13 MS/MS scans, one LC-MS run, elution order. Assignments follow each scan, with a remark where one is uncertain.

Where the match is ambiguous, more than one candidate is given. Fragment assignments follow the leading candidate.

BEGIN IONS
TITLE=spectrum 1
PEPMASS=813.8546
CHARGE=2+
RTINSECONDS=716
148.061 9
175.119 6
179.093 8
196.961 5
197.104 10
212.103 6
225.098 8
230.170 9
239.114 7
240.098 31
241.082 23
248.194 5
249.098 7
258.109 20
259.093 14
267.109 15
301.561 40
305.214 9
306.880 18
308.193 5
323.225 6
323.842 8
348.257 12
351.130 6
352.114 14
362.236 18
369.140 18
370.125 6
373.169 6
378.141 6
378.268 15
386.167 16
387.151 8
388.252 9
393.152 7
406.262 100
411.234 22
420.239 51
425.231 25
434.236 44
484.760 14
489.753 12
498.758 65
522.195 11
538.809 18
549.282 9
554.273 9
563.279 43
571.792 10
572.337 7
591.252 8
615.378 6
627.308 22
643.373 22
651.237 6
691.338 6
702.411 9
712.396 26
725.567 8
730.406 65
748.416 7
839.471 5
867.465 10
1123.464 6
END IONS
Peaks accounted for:
mz,ion
148.061,y1
406.262,b1
258.109,y2-H2O
259.093,y2-NH3
386.167,y3-H2O
387.151,y3-NH3
1123.464,y10-H3PO4
572.337,b3-H3PO4
643.373,b4-H3PO4
730.406,b5-H3PO4
867.465,b6-H3PO4
434.236,b6-H3PO4 2+
498.758,b7-H3PO4 2+
563.279,b8-H3PO4 2+
627.308,b9-H3PO4 2+
691.338,b10-H3PO4 2+
378.268,a1
197.104,SH-CO internal
225.098,SH internal
239.114,HE-CO internal
249.098,HE-H2O internal
267.109,HE internal
305.214,cleaved tag
Peptide matches: {"(tmtpro)-TPS(ph)ASHEEQQE": "leaning", "(tmtpro)-TPSAS(ph)HEEQQE": "doubtful"}
Same sequence; the site is what is uncertain.
Protein's organism: Mus musculus

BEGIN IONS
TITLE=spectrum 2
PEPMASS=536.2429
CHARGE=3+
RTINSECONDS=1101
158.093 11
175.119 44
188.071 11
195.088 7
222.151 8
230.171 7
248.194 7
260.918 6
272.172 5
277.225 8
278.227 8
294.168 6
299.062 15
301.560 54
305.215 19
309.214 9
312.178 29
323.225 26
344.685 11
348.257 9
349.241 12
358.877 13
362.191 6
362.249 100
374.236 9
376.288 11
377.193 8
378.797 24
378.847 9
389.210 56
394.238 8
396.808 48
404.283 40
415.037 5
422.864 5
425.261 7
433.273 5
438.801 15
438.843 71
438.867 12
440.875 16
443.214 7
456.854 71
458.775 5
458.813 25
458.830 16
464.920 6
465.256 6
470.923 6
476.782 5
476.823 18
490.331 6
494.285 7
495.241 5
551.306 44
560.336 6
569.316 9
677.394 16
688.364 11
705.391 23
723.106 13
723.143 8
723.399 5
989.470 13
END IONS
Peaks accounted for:
mz,ion
175.119,y1
312.178,y2
425.261,y3
404.283,b1
158.093,y1-NH3
294.168,y2-H2O
494.285,y4-H3PO4
551.306,y5-H3PO4
688.364,y6-H3PO4
344.685,y6-H3PO4 2+
560.336,b3-H3PO4
723.399,b4-H3PO4
376.288,a1
305.215,cleaved tag
Peptide matches: {"(tmtpro)-VSS(ph)YHGS(ph)LHR": "leaning", "(tmtpro)-VS(ph)SYHGS(ph)LHR": "doubtful"}
Same sequence; the site is what is uncertain.
Protein's organism: Mus musculus

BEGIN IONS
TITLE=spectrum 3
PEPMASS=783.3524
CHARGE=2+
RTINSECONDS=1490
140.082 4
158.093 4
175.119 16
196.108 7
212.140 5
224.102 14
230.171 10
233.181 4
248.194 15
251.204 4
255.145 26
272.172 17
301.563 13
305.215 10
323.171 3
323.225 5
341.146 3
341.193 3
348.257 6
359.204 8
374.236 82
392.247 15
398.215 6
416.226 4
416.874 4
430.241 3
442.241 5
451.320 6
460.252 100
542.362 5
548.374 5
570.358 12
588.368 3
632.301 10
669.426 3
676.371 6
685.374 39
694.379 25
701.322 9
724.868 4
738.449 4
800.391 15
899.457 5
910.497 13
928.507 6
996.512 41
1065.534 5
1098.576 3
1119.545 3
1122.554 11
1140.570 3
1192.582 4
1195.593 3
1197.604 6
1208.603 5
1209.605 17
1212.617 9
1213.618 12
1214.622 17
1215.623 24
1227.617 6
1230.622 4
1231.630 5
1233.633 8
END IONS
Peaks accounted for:
mz,ion
175.119,y1
272.172,y2
359.204,y3
460.252,y4
632.301,y6
158.093,y1-NH3
255.145,y2-NH3
341.193,y3-H2O
442.241,y4-H2O
701.322,y7-H3PO4
800.391,y8-H3PO4
899.457,y9-H3PO4
996.512,y10-H3PO4
570.358,b3-H3PO4
669.426,b4-H3PO4
305.215,cleaved tag
Peptide matches: {"(tmtpro)-S(ph)PVVS(ph)GDTSPR": "fairly confident"}
Chemical formula: C53[13C]7H103N15[15N]2O27P2
Precursor mass error: +2.7 ppm
Protein's organism: Mus musculus

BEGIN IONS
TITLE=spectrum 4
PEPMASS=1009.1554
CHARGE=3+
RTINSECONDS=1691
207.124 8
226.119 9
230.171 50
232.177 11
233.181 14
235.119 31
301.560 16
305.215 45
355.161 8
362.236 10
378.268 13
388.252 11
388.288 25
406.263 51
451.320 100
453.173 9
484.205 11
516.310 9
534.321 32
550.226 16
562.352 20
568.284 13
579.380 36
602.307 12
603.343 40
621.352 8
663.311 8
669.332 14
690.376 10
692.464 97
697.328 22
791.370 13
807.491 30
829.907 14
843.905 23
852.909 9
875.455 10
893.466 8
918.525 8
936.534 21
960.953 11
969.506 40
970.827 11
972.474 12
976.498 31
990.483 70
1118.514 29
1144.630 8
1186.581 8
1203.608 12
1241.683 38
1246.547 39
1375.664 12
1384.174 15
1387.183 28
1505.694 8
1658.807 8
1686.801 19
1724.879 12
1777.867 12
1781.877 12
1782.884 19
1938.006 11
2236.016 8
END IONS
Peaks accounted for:
mz,ion
451.320,y1
579.380,y2
692.464,y3
807.491,y4
936.534,y5
1144.630,y7
1241.683,y8
1724.879,y12
1938.006,y14
969.506,y14 2+
406.263,b1
534.321,b2
621.352,b3
562.352,y2-NH3
918.525,y5-H2O
516.310,b2-H2O
603.343,b3-H2O
690.376,b4-H3PO4
875.455,b6-H3PO4
990.483,b7-H3PO4
1203.608,b9-H3PO4
602.307,b9-H3PO4 2+
1686.801,b13-H3PO4
843.905,b13-H3PO4 2+
960.953,b15-H3PO4 2+
2236.016,b18-H3PO4
1118.514,b18-H3PO4 2+
378.268,a1
976.498,precursor-H3PO4 3+
207.124,PH-CO internal
226.119,PQ internal
235.119,PH internal
355.161,PQE internal
453.173,HAED internal
484.205,PQEE internal
550.226,PHAED internal
663.311,PHAEDL internal
305.215,cleaved tag
Peptide matches: {"(tmtpro)-TQSS(ph)GQDGRPQEEPHAEDLQK(tmtpro)": "tentative", "(tmtpro)-TQS(ph)SGQDGRPQEEPHAEDLQK(tmtpro)": "doubtful"}
Same sequence; the site is what is uncertain.
Protein's organism: Mus musculus

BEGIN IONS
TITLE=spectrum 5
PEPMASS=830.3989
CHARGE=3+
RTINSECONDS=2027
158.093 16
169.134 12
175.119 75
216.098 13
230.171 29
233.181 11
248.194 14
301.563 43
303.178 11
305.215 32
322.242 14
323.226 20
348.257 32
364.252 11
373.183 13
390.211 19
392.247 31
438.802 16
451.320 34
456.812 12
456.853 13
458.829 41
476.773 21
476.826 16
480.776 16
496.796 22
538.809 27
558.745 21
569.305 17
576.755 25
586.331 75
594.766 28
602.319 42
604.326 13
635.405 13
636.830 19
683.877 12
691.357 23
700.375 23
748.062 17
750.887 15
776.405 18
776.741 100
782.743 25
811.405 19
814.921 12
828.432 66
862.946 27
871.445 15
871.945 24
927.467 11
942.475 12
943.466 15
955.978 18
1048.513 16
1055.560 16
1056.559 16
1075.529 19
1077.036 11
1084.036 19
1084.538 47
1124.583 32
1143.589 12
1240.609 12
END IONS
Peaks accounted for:
mz,ion
175.119,y1
303.178,y2
390.211,y3
586.331,y5
700.375,y6
828.432,y7
942.475,y8
1055.560,y9
392.247,b1
158.093,y1-NH3
373.183,y3-NH3
569.305,y5-NH3
811.405,y7-NH3
1124.583,y10-H3PO4
604.326,b3-CH4SO
691.357,b4-CH4SO
364.252,a1
305.215,cleaved tag
1056.559,y9 isotope
Peptide matches: {"(tmtpro)-SM(ox)ESLRQDS(ph)LNQNPVSQR": "leaning", "(tmtpro)-SM(ox)ES(ph)LRQDSLNQNPVSQR": "doubtful", "(tmtpro)-S(ph)M(ox)ESLRQDSLNQNPVSQR": "doubtful"}
Same sequence; the site is what is uncertain.
Protein's organism: Mus musculus

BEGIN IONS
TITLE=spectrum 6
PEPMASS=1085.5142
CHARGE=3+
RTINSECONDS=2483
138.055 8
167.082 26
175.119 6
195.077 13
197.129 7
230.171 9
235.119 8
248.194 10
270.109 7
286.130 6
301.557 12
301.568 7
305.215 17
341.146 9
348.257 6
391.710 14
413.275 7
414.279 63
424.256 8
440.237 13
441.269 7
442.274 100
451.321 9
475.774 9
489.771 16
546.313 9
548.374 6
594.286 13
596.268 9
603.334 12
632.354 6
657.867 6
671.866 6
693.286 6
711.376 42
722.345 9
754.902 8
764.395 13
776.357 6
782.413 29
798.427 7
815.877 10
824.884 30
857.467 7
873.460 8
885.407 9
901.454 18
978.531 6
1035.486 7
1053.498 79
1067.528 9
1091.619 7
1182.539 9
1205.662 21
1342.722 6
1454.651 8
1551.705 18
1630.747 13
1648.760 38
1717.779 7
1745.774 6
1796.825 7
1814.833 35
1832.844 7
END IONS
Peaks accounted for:
mz,ion
175.119,y1
594.286,y6
722.345,y7
885.407,y8
1053.498,y10
1182.539,y11
1454.651,y14
1551.705,y15
776.357,y15 2+
1648.760,y16
824.884,y16 2+
442.274,b1
711.376,b4
782.413,b5
391.710,b5 2+
440.237,b6 2+
978.531,b7
489.771,b7 2+
1091.619,b8
546.313,b8 2+
1205.662,b9
603.334,b9 2+
1342.722,b10
671.866,b10 2+
1035.486,y10-H2O
1630.747,y16-H2O
815.877,y16-H2O 2+
1717.779,y17-H3PO4
1814.833,y18-H3PO4
764.395,b5-H2O
754.902,b12-H3PO4 2+
414.279,a1
197.129,PV internal
235.119,HP internal
270.109,PGD internal
341.146,PGDA internal
424.256,PVLN internal
596.268,PPGSQE internal
305.215,cleaved tag
Peptide matches: {"(tmtpro)-HPGDAPVLNHPS(ph)PPGSQEPAYQGSTSSR": "confident"}
Chemical formula: C130[13C]7H210N39[15N]2O49P
Precursor mass error: +2.9 ppm
Protein's organism: Mus musculus

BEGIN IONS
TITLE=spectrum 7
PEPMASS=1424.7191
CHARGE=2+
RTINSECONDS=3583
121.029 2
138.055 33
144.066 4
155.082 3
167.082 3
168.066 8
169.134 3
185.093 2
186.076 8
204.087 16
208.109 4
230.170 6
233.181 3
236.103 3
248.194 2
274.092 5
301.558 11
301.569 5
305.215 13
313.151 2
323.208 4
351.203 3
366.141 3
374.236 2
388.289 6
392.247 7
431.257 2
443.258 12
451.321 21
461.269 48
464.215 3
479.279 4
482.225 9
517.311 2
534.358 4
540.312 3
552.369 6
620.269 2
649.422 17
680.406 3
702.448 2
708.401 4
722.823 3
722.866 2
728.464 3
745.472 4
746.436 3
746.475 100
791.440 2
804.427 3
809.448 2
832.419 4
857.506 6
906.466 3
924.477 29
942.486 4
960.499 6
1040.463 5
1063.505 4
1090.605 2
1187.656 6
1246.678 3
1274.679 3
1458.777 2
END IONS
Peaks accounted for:
mz,ion
451.321,y1
552.369,y2
649.422,y3
746.475,y4
1090.605,y7
1187.656,y8
1458.777,y11
392.247,b1
479.279,b2
1040.463,b7
534.358,y2-H2O
728.464,y4-H2O
857.506,y5-H2O
461.269,b2-H2O
942.486,b7-H3PO4
155.082,PG internal
167.082,SP-H2O internal
185.093,SP internal
313.151,PSQ internal
351.203,PGPV internal
305.215,cleaved tag
Peptide matches: {"(tmtpro)-SSPPAT(ph)DPGPVPSSPSQEPPTK(tmtpro)": "leaning", "(tmtpro)-SS(ph)PPATDPGPVPSSPSQEPPTK(tmtpro)": "doubtful"}
Same sequence; the site is what is uncertain.
Protein's organism: Mus musculus

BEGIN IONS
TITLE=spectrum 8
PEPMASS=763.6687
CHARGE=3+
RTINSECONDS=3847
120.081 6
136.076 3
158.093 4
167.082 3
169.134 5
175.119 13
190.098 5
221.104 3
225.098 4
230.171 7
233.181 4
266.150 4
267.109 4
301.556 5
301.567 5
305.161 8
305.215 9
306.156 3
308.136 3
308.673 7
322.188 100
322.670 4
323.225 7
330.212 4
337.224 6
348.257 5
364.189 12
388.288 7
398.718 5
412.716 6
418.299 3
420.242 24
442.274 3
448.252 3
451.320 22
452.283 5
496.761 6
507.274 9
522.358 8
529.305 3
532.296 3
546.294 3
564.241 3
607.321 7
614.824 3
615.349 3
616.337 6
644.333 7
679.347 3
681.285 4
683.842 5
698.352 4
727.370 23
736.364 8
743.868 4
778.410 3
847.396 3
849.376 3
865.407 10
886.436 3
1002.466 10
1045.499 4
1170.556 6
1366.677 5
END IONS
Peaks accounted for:
mz,ion
175.119,y1
322.188,y2
607.321,y5
736.364,y6
865.407,y7
1002.466,y8
420.242,b1
507.274,b2
644.333,b3
322.670,b3 2+
158.093,y1-NH3
305.161,y2-NH3
847.396,y7-H2O
1170.556,y10-H3PO4
1366.677,y12-H3PO4
683.842,y12-H3PO4 2+
727.370,b4-H3PO4
364.189,b4-H3PO4 2+
412.716,b5-H3PO4 2+
616.337,a3
225.098,SH internal
267.109,HE internal
120.081,imm F
305.215,cleaved tag
Peptide matches: {"(tmtpro)-DSHT(ph)PVS(ph)VHEEIGDFR": "confident"}
Chemical formula: C86[13C]7H144N24[15N]2O37P2
Precursor mass error: +0.3 ppm
Protein's organism: Mus musculus

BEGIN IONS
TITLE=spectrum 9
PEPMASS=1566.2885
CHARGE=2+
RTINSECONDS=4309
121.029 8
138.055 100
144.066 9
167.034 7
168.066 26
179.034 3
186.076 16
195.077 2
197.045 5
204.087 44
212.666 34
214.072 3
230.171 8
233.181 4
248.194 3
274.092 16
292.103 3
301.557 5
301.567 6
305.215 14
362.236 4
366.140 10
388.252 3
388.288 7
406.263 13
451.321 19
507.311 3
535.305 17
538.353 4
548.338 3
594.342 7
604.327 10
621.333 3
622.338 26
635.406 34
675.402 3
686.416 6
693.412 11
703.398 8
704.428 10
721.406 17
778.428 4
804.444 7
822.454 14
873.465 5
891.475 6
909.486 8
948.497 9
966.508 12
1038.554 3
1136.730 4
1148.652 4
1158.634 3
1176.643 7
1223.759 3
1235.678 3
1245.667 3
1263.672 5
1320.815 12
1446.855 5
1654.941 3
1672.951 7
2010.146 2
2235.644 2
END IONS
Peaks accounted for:
mz,ion
451.321,y1
538.353,y2
635.406,y3
406.263,b1
535.305,b2
622.338,b3
721.406,b4
822.454,b5
909.486,b6
966.508,b7
1176.643,b9
1263.672,b10
704.428,y4-H3PO4
1136.730,y5-H3PO4
1223.759,y6-H3PO4
1320.815,y7-H3PO4
604.327,b3-H2O
703.398,b4-H2O
804.444,b5-H2O
891.475,b6-H2O
948.497,b7-H2O
1158.634,b9-H2O
1245.667,b10-H2O
507.311,a2
594.342,a3
693.412,a4
1148.652,a9
1235.678,a10
305.215,cleaved tag
Peptide matches: {"(tmtpro)-TESVTSGPLSPEGS(ph)PSK(tmtpro)S(ph)PSK(tmtpro)": "fairly confident", "(tmtpro)-TESVTSGPLS(ph)PEGSPSK(tmtpro)S(ph)PSK(tmtpro)": "doubtful"}
Same sequence; the site is what is uncertain.
Chemical formula: C110[13C]21H220N26[15N]6O50P2
Precursor mass error: -1.1 ppm
Protein's organism: Mus musculus

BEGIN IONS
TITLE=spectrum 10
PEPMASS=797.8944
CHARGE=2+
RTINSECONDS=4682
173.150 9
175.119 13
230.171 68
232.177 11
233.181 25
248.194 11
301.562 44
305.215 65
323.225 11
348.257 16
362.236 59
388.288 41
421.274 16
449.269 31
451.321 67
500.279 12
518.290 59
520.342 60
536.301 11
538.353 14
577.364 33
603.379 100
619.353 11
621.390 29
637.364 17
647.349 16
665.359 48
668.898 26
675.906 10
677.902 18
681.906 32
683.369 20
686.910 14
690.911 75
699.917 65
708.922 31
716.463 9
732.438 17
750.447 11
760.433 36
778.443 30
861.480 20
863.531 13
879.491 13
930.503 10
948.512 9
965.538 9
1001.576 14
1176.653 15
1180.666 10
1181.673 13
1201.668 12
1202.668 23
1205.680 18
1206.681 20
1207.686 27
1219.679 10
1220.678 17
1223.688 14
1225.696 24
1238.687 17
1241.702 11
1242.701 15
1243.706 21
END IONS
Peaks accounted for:
mz,ion
451.321,y1
362.236,b1
449.269,b2
520.342,y2-H3PO4
621.390,y3-H3PO4
518.290,b3-H3PO4
665.359,b4-H3PO4
778.443,b5-H3PO4
879.491,b6-H3PO4
421.274,a2
305.215,cleaved tag
Peptide matches: {"(tmtpro)-GSS(ph)FLTS(ph)K(tmtpro)": "tentative", "(tmtpro)-GSSFLT(ph)S(ph)K(tmtpro)": "doubtful", "(tmtpro)-GSS(ph)FLT(ph)SK(tmtpro)": "doubtful"}
Same sequence; the site is what is uncertain.
Protein's organism: Mus musculus

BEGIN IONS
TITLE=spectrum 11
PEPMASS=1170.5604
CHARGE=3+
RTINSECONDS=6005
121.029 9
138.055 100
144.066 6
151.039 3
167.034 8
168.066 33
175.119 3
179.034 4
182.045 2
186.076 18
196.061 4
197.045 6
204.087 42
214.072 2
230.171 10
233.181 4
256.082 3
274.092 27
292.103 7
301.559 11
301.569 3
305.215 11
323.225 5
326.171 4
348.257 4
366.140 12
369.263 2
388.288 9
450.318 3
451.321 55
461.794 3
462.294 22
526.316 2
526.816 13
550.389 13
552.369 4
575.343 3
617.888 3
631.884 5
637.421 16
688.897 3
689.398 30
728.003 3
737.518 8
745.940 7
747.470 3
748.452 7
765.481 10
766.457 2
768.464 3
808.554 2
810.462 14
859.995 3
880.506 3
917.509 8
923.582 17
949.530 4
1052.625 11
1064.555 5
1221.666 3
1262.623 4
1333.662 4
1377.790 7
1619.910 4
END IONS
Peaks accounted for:
mz,ion
451.321,y1
550.389,y2
637.421,y3
765.481,y4
880.506,y5
737.518,b1
369.263,b1 2+
808.554,b2
923.582,b3
462.294,b3 2+
1052.625,b4
526.816,b4 2+
575.343,b5 2+
631.884,b6 2+
1377.790,b7
689.398,b7 2+
745.940,b8 2+
1619.910,b9
810.462,b9 2+
859.995,b10 2+
917.509,b11 2+
747.470,y4-H2O
748.452,y4-NH3
949.530,y6-H3PO4
1064.555,y7-H3PO4
326.171,PLD internal
305.215,cleaved tag
Peptide matches: {"(tmtpro)-K(tmtpro)ADEPLDLEVDM(ox)AS(ph)EDS(ph)DQSVK(tmtpro)": "confident"}
Chemical formula: C123[13C]21H238N28[15N]6O59P2S
Precursor mass error: +5.8 ppm
Protein's organism: Mus musculus

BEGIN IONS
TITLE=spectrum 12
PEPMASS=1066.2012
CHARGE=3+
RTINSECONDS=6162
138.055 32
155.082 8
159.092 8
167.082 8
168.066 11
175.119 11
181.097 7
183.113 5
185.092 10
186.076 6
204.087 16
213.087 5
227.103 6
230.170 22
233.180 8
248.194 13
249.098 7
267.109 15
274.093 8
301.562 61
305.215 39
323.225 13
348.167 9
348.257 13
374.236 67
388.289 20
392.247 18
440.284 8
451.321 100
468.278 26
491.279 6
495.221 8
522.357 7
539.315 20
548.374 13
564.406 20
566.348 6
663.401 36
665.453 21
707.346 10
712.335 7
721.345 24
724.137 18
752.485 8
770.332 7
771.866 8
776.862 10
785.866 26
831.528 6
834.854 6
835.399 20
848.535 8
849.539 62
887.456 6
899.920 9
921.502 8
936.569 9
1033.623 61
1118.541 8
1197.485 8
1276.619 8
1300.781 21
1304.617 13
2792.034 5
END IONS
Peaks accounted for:
mz,ion
451.321,y1
564.406,y2
665.453,y3
752.485,y4
849.539,y5
936.569,y6
1033.623,y7
1300.781,y10
392.247,b1
770.332,b12 2+
834.854,b13 2+
831.528,y5-H2O
887.456,b7-H3PO4
1118.541,b10-H3PO4
1304.617,b11-H3PO4
721.345,b12-H3PO4 2+
785.866,b13-H3PO4 2+
835.399,b14-H3PO4 2+
899.920,b15-H3PO4 2+
155.082,PG internal
167.082,PS-H2O internal
185.092,PS internal
227.103,EP internal
249.098,HE-H2O internal
267.109,HE internal
495.221,HEVE internal
159.092,imm W
305.215,cleaved tag
Peptide matches: {"(tmtpro)-SPGSGS(ph)QSSGWHEVEPGLPSPSTLK(tmtpro)": "tentative", "(tmtpro)-S(ph)PGSGSQSSGWHEVEPGLPSPSTLK(tmtpro)": "doubtful", "(tmtpro)-SPGS(ph)GSQSSGWHEVEPGLPSPSTLK(tmtpro)": "doubtful", "(tmtpro)-SPGSGSQSS(ph)GWHEVEPGLPSPSTLK(tmtpro)": "doubtful"}
Same sequence; the site is what is uncertain.
Protein's organism: Mus musculus

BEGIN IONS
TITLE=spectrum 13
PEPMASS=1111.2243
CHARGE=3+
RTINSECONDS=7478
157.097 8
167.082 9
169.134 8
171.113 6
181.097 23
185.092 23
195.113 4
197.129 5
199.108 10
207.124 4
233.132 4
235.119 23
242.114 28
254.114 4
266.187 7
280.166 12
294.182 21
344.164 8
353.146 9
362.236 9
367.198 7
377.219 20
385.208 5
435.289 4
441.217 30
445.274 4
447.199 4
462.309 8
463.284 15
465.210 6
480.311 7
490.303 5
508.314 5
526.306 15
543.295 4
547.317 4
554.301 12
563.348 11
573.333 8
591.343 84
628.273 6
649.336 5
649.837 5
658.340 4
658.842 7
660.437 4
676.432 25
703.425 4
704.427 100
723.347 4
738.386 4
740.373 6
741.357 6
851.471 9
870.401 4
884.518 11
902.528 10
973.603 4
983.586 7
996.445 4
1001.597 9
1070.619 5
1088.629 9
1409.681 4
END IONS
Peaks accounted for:
mz,ion
362.236,b1
463.284,b2
591.343,b3
704.427,b4
902.528,b6
1001.597,b7
1088.629,b8
185.092,y2-H3PO4
242.114,y3-H3PO4
445.274,b2-H2O
573.333,b3-H2O
884.518,b6-H2O
983.586,b7-H2O
1070.619,b8-H2O
435.289,a2
563.348,a3
676.432,a4
973.603,a7
169.134,PV-CO internal
171.113,PT-CO internal
181.097,PT-H2O internal
195.113,PP internal
197.129,PV internal
199.108,PT internal
207.124,PH-CO internal
235.119,PH internal
294.182,PPV internal
344.164,PVM(ox) internal
385.208,PTVS internal
441.217,PPVM(ox) internal
465.210,PHTE internal
554.301,PPVM(ox)I internal
628.273,PHTEY internal
741.357,PHTEYI internal
Peptide matches: {"(tmtpro)-GTQLPTVSPSPPVM(ox)IPTVPHTEYIEGS(ph)P": "leaning", "(tmtpro)-GTQLPTVSPS(ph)PPVM(ox)IPTVPHTEYIEGSP": "doubtful"}
Same sequence; the site is what is uncertain.
Protein's organism: Mus musculus

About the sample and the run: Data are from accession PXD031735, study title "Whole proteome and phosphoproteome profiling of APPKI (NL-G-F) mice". The sample originates from Mus musculus. Brain proteome and phosphoproteome of APP knock-in (NL-G-F) mice were profiled with TMT labelling and compared with wild type controls to understand molecular changes in amyloid pathology. Recorded for this sample: material: brain. Protein digestion was performed with trypsin. Spectra from Q Exactive HF, fragmentation method HCD.